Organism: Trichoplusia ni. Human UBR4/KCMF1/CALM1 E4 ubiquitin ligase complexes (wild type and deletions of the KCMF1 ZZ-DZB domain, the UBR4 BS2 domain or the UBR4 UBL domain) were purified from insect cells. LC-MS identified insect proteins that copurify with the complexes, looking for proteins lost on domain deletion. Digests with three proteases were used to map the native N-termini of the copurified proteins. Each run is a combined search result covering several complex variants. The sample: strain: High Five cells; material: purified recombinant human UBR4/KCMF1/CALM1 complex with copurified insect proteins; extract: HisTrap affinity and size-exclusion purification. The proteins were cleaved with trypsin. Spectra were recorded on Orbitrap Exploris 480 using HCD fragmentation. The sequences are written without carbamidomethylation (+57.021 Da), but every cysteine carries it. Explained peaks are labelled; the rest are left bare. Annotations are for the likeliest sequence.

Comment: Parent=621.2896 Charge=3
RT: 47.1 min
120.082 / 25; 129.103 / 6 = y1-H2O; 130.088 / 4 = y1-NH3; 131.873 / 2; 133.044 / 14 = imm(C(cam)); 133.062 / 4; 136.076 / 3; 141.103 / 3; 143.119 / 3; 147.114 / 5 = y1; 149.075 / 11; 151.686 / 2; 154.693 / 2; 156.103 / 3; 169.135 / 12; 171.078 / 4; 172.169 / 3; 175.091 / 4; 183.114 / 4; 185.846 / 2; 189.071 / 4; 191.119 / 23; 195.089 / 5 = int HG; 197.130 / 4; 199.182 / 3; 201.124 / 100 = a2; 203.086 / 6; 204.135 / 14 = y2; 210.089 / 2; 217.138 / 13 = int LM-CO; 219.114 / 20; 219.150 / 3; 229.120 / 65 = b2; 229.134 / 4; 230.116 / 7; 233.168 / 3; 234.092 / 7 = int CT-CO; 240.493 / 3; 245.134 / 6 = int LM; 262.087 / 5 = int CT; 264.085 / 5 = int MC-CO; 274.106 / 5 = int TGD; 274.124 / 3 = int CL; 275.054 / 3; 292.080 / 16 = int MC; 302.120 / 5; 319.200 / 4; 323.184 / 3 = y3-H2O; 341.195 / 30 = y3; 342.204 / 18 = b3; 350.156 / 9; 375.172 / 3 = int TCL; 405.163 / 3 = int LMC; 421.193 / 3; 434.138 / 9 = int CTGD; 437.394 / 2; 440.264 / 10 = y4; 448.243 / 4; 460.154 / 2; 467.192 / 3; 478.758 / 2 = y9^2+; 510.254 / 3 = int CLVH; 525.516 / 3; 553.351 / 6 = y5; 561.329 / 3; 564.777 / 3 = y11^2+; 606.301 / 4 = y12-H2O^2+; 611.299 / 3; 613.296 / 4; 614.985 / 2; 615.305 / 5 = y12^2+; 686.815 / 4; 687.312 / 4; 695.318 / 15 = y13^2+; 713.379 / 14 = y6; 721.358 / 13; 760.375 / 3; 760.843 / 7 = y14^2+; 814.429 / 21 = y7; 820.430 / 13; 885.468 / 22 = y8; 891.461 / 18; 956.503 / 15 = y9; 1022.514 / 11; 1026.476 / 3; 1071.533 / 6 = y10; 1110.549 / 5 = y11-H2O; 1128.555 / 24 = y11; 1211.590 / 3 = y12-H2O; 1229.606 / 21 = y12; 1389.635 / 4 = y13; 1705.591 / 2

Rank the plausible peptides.
DLLMCTGDAATCLVHGK (confidence 0.99)